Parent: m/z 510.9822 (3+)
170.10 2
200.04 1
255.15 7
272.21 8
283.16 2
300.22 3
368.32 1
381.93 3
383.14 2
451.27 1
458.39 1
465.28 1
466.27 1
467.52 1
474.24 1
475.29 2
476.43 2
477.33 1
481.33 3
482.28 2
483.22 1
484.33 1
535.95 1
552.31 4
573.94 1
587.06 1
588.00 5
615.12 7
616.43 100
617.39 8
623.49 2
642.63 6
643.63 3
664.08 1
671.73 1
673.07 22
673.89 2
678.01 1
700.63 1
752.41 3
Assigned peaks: 272.21 is a2; 300.22 is b2; 381.93 is y7 2+; 481.33 is y4; 552.31 is y5; 588.00 is y10 2+; 616.43 is y11 2+; 673.07 is y12 2+; 752.41 is b6-NH3
First choice: WLGFR(+10.01)VPLAIVNK(+8.01)
Est. probability: 99%
Mods: a heavy SILAC label on R5 and a heavy SILAC label on K13
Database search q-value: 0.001

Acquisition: Biological source: Homo sapiens. The sample: strain: RPE-1; material: cell lysate; extract: GFP nanotrap immunoprecipitation; silac channels: GFP (light), GFP-SNX3 (medium), GFP-SNX12 (heavy). The digesting enzyme was trypsin. Acquisition: CID on LTQ Orbitrap Velos. Low-resolution MS/MS; allow 0.5 m/z on fragment masses.